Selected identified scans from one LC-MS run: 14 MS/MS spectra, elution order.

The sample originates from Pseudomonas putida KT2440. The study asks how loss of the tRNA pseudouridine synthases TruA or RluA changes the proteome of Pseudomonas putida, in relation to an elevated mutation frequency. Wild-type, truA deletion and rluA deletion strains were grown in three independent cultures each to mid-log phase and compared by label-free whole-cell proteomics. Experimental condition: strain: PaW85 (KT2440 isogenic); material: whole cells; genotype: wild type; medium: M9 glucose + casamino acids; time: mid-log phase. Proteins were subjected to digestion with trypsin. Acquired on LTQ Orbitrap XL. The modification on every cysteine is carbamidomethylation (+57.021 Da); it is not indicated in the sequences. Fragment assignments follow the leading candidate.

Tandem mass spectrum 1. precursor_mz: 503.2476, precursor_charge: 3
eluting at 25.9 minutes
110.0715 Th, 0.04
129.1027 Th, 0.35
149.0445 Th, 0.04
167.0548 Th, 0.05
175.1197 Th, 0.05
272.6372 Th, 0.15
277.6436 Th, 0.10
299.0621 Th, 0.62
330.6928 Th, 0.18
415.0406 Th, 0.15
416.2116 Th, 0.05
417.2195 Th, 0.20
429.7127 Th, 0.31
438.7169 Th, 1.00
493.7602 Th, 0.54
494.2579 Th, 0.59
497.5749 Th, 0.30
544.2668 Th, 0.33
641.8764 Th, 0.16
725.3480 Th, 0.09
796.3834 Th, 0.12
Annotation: y1 +R at 175.1197, y4 +GNA at 417.2195, y5++ +H at 277.6436, y7 +NG at 725.3480, y8 +A at 796.3834, b3 +RMQ at 416.2116, b4 +Q at 544.2668, b4++ at 272.6372, parent-NH3+++ at 497.5749, H immonium at 110.0715
Best match: RMQQPAANGHGNAR, 99%
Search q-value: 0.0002
Order not fixed by the main ion series: R1-Q3, P5-A6, N8-G9, G11-A13

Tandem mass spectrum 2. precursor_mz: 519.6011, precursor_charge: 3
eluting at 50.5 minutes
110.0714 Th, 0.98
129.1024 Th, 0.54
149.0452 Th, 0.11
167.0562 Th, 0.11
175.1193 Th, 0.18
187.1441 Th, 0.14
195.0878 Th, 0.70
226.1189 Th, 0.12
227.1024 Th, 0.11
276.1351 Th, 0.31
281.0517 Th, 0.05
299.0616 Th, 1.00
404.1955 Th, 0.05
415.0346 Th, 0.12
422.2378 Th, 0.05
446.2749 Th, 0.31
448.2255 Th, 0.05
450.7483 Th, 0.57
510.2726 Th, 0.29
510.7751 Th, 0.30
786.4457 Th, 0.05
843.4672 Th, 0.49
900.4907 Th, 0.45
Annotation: y1 +R at 175.1193, y6 at 786.4457, y7 +G at 843.4672, y7++ at 422.2378, y8 +G at 900.4907, y8++ at 450.7483, b2 +GH at 195.0878, H immonium at 110.0714
Best match: GHDLSFGGLRIDNR, 90%
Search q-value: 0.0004
Order not fixed by the main ion series: G1-H2, D3-F6, L9-N13

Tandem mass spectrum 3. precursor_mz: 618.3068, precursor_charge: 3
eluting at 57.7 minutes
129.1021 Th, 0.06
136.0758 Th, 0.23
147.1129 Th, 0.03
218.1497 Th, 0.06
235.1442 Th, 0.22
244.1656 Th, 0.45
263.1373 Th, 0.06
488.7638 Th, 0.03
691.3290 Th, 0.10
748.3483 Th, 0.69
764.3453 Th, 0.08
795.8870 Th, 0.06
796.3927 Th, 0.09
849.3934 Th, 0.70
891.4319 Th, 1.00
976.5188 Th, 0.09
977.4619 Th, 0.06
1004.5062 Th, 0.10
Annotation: y1 +K at 147.1129, y2 +A at 218.1497, y6 at 691.3290, y7 +G at 748.3483, y8 +T at 849.3934, y15++ at 795.8870, b2 +VY at 263.1373, b8 at 891.4319, b9 +I at 1004.5062, y1-H2O at 129.1021, a2 at 235.1442, a9 at 976.5188, Y immonium at 136.0758, y15++ isotope at 796.3927
Best match: VYVRDGSNITGSEQEAK, 90%
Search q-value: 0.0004
Order not fixed by the main ion series: V1-Y2, V3-N8, S12-E15

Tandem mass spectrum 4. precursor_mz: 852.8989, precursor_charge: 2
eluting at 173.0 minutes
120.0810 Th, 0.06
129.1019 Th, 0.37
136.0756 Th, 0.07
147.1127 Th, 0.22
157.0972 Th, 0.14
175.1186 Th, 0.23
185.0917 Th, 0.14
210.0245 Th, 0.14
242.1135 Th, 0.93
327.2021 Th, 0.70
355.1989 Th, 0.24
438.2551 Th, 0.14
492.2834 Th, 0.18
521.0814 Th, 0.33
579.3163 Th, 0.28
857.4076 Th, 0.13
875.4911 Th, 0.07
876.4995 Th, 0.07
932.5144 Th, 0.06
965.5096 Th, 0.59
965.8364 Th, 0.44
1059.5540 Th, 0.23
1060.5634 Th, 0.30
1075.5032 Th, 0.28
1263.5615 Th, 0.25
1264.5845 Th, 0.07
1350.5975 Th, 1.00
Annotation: y1 +K at 147.1127, y4 +PTF at 492.2834, y5 +S at 579.3163, y7 +YD at 857.4076, y9 +AF at 1075.5032, y11 +GM at 1263.5615, y12 +S at 1350.5975, b2 +SP at 185.0917, b3 +G at 242.1135, b4 +I at 355.1989, y1-H2O at 129.1019, a2 at 157.0972, a4 at 327.2021, F immonium at 120.0810, Y immonium at 136.0756
Best match: SPGISGMAFYDSPTFK, 99%
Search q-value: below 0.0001
Order not fixed by the main ion series: S1-P2, G6-M7, A8-F9, Y10-D11, P13-F15

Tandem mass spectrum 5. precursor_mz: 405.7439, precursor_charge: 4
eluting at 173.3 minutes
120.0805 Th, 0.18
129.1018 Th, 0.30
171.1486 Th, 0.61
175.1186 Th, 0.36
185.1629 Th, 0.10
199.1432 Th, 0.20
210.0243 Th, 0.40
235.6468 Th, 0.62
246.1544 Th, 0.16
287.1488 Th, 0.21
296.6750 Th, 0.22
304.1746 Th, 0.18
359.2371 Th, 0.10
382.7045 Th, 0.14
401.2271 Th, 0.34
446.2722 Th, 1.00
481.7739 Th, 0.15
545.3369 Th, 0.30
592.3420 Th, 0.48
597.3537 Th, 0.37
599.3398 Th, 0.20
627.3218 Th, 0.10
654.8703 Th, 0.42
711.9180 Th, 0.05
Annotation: y1 +R at 175.1186, y2 +A at 246.1544, y3 +L at 359.2371, y4 +S at 446.2722, y5 +V at 545.3369, y10++ at 597.3537, y11++ +D at 654.8703, b2 +VV at 199.1432, b8++ at 481.7739, a2 at 171.1486
Best match: VVLDLRHELVSLAR, 99%
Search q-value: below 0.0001
Order not fixed by the main ion series: L5-E8

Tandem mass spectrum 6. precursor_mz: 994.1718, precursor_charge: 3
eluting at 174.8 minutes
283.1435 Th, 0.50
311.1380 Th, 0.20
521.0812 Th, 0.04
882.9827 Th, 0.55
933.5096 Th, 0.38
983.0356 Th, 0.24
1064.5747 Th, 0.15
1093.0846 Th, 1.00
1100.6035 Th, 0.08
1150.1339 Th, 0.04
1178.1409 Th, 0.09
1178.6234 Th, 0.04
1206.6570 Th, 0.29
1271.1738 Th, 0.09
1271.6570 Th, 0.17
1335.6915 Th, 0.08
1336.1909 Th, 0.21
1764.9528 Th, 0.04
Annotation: y10 at 1100.6035, y16 at 1764.9528, y16++ at 882.9827, y17++ +T at 933.5096, y18++ +V at 983.0356, y19++ +Y at 1064.5747, y20++ +G at 1093.0846, y22++ +GI at 1178.1409, y23++ +G at 1206.6570, y24++ +E at 1271.1738, y25++ +E at 1335.6915, b2 +YF at 311.1380, a2 at 283.1435, y25++ isotope at 1336.1909
Best match: YFEEGGIGYVTPDNPKIQQEVLVTAGR, 90%
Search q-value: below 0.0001
Order not fixed by the main ion series: Y1-F2, G6-I7, P12-I17, Q18-R27

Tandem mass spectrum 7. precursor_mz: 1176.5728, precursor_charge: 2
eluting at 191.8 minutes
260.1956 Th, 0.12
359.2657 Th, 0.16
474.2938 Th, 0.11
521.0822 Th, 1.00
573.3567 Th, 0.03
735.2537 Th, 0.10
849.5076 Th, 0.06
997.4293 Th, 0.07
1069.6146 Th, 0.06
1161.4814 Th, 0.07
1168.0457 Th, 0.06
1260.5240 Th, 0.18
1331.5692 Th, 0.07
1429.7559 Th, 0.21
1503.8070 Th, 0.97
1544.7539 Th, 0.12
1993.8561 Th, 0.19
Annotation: y2 +LK at 260.1956, y3 +V at 359.2657, y4 +D at 474.2938, y5 +V at 573.3567, y7 +YI at 849.5076, b6 at 735.2537, b10 at 1161.4814, b11 +V at 1260.5240, b12 +A at 1331.5692, b18 at 1993.8561, b18++ at 997.4293, parent-NH3++ at 1168.0457
Best match: MCGRDDQQGIVAGDYIVDVLK, 90%
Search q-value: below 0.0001
Order not fixed by the main ion series: M1-D6, Q7-I10, G13-D14, Y15-I16, L20-K21

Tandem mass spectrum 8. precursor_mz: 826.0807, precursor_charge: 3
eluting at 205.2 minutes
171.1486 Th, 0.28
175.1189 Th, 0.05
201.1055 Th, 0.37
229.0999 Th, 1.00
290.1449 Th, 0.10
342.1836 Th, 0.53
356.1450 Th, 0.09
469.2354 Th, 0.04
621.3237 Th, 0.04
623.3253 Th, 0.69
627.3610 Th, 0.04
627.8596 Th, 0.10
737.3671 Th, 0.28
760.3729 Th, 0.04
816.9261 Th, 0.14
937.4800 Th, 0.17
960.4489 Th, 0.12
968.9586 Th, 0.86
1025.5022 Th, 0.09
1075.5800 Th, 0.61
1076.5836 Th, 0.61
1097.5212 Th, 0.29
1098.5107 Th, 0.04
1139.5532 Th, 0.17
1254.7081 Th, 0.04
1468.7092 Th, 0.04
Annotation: y1 +R at 175.1189, y2 +D at 290.1449, y5 +PHV at 623.3253, y6 +N at 737.3671, y8 +SL at 937.4800, y9 +C at 1097.5212, y13 at 1468.7092, y17++ at 968.9586, y18++ +L at 1025.5022, y20++ +PM at 1139.5532, y17-NH3++ at 960.4489, a2 at 171.1486, int. PM-CO at 201.1055, int. PM at 229.0999, int. PML at 342.1836, int. PEE at 356.1450
Best match: VVPMLPEELSNGLCSLNPHVDR, 90%
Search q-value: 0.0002
Order not fixed by the main ion series: P3-M4, P6-L9, S10-L13, S15-L16, P18-V20

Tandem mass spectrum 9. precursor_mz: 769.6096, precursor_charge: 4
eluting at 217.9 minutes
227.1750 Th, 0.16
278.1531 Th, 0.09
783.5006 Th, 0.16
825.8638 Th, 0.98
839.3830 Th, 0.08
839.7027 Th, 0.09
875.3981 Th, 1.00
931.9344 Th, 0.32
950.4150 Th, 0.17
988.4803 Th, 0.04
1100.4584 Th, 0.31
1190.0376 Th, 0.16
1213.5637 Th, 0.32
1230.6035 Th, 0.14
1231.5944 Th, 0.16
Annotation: y13++ at 825.8638, y14++ +V at 875.3981, y15++ +L at 931.9344, y16++ +L at 988.4803, y20++ at 1190.0376, y21+++ +H at 839.3830, y24+++ +AMM at 950.4150, b2 +LL at 227.1750, b10 at 1100.4584, b11 +L at 1213.5637
Best match: LLAMMHGADCLLVDGTLWEDDEMQRR, 90%
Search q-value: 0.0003
Order not fixed by the main ion series: A3-M5, G7-C10, D14-R26

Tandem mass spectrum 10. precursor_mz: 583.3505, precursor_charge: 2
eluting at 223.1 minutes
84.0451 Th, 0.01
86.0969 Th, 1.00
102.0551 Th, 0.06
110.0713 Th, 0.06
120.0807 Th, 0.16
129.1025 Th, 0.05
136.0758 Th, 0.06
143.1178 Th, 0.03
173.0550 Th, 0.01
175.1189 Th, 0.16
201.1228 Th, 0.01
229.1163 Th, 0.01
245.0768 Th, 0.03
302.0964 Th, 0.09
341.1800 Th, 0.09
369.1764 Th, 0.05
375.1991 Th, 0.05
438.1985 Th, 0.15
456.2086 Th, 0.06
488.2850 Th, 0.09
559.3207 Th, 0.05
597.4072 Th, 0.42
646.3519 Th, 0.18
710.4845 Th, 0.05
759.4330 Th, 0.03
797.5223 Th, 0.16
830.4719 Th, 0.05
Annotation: y1 +R at 175.1189, y5 at 597.4072, y6 +L at 710.4845, y7 +S at 797.5223, b4 at 369.1764, b5 +S at 456.2086, b5-H2O at 438.1985, a1 at 84.0451, a4 at 341.1800, int. LS at 201.1228, L/I immonium at 86.0969
Best match: (-17.03)-QSGLSLPLLVR, 90%
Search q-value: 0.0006
Order not fixed by the main ion series: Q1-L4, P7-V10
Probably mixed in: DGELFAEGVALSAIAER [z=3] - b2 at 173.0550, b3 at 302.0964, y3 at 375.1991, y4 at 488.2850, y5 at 559.3207, y6 at 646.3519, y7 at 759.4330, y8 at 830.4719

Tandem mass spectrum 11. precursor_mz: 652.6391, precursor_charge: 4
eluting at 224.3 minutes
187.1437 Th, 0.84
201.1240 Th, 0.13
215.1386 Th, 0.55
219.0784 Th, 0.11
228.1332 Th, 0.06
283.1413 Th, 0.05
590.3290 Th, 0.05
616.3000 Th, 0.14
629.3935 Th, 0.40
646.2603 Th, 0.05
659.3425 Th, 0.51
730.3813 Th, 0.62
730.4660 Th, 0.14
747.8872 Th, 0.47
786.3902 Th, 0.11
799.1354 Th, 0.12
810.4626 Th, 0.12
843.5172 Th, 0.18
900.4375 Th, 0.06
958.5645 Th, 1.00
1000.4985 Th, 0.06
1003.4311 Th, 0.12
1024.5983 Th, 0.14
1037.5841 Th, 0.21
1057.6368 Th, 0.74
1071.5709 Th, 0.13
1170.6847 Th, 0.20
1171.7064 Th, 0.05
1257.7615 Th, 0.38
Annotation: y6 at 730.4660, y8 +DL at 958.5645, y9 +V at 1057.6368, y11 +SL at 1257.7615, b2 +LT at 215.1386, b10 at 1024.5983, b8-H2O at 810.4626, a2 at 187.1437, int. SL at 201.1240, int. IN at 228.1332
Best match: LTGMAVRVPVINVSLVDLTVNLKR, 90%
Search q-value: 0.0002
Order not fixed by the main ion series: L1-T2, G3-V10, I11-V13, S14-L15, D17-L18, T19-R24

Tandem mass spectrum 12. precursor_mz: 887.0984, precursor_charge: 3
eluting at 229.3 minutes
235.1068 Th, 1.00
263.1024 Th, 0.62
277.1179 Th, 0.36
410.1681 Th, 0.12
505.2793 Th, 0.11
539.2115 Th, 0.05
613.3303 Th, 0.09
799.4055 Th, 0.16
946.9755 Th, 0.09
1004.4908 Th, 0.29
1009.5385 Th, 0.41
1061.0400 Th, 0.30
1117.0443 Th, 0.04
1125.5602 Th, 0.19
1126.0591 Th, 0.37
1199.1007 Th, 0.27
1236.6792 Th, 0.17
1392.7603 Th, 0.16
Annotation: y5 at 613.3303, y6 +W at 799.4055, y8 +PI at 1009.5385, y8++ at 505.2793, y11 +GGL at 1236.6792, y13 +GV at 1392.7603, y17++ at 946.9755, y18++ +D at 1004.4908, y19++ +I at 1061.0400, y20++ +E at 1125.5602, y21++ +F at 1199.1007, b2 +DF at 263.1024, b3 +F at 410.1681, b4 +E at 539.2115, y20-NH3++ at 1117.0443, a2 at 235.1068, int. FE at 277.1179, y20++ isotope at 1126.0591
Best match: DFFEIDSEFHGVGGLPIWHESIK, 90%
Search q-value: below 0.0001
Order not fixed by the main ion series: D1-F2, S7-H10, G11-V12, G13-L15, P16-I17, H19-K23

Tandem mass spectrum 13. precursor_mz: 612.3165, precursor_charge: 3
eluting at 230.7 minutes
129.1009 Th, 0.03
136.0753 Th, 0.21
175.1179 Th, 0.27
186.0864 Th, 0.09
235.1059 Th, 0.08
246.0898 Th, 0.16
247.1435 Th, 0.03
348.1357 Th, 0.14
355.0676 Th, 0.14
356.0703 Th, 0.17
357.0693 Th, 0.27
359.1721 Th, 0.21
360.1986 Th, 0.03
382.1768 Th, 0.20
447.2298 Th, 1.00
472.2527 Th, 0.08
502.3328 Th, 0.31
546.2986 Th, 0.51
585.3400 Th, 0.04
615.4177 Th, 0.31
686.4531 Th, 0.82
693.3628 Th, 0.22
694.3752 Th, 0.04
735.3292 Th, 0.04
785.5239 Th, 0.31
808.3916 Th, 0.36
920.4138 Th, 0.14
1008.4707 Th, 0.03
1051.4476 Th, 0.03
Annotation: y1 +R at 175.1179, y3 +AN at 360.1986, y4 +S at 447.2298, y5 +V at 546.2986, y6 +F at 693.3628, y7 +D at 808.3916, y9 +EA at 1008.4707, b2 +MN at 246.0898, b3 +L at 359.1721, b4 +L at 472.2527, b5 +L at 585.3400, int. AN at 186.0864, int. FV at 247.1435
Best match: MNLLLLEEADFVSANR, 99%
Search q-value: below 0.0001
Order not fixed by the main ion series: M1-N2, L6-E7, E8-A9, A14-N15
Probably mixed in: YGSEQAVGQMVALTLLR [z=3] - y4 at 502.3328, y5 at 615.4177, y6 at 686.4531, b7 at 735.3292, y7 at 785.5239, b10 at 1051.4476

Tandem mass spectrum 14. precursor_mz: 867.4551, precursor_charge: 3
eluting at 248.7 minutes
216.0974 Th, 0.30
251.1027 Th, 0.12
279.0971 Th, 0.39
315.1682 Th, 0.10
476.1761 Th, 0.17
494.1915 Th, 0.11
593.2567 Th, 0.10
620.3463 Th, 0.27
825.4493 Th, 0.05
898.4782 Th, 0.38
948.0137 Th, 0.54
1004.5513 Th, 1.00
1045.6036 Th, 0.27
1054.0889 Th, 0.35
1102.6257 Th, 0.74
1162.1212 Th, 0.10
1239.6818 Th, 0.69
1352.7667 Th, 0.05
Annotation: y9 at 1045.6036, y10 +G at 1102.6257, y11 +H at 1239.6818, y11++ at 620.3463, y12 +I at 1352.7667, y15++ +EQW at 898.4782, y16++ +V at 948.0137, y17++ +L at 1004.5513, y18++ +V at 1054.0889, b2 +YD at 279.0971, b4 +SQ at 494.1915, b5 +V at 593.2567, y14-NH3++ at 825.4493, b4-H2O at 476.1761, a2 at 251.1027, int. SQ at 216.0974, int. SQV at 315.1682
Best match: YDSQVLVEQWIHGPEFTIAVLR, 90%
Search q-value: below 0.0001
Order not fixed by the main ion series: Y1-D2, S3-Q4, E8-W10, P14-R22